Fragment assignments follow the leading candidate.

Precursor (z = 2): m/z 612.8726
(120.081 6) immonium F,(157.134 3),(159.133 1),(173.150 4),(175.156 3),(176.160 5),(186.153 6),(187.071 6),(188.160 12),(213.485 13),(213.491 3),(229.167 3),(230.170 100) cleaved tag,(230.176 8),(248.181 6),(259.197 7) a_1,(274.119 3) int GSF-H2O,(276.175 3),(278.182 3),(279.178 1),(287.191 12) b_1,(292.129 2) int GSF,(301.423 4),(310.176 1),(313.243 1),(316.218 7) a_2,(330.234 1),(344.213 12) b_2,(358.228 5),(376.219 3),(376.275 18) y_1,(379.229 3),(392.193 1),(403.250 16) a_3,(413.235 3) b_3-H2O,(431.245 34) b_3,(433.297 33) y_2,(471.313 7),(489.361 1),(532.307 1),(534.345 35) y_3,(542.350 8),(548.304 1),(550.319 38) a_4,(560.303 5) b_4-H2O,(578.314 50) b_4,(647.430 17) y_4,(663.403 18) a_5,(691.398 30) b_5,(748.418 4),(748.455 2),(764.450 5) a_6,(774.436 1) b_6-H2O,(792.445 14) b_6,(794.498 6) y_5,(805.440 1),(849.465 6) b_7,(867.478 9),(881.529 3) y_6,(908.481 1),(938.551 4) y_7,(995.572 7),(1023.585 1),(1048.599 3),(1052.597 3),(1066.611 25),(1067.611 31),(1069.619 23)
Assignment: [+229.1629]-GGSFLTGK[+229.1629]
Confidence: very high
Other candidates: none found
Formula: C50[13C]8H95N11[15N]2O15
Calculated monoisotopic mass: 1223.7280 Da
Explained intensity: 68%
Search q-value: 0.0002
Protein match: WD repeat-containing protein 7 (Wdr7, Q920I9)
Protein's organism: Mus musculus
Observed mass: 1223.731 Da
Stretches of unproven order: none

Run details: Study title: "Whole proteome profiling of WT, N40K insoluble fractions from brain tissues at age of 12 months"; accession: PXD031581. In terms of species, the sample is from Mus musculus. The sample: run type: fraction series; material: hippocampus; time: 12 months of age; extract: RIPA-insoluble fraction (8 M urea, 2% SDS); tmt mix: wild type and N40K transgenic; fraction: 25. Peptides were generated by digestion with trypsin. Tandem mass spectra were obtained on Q Exactive HF by means of HCD fragmentation.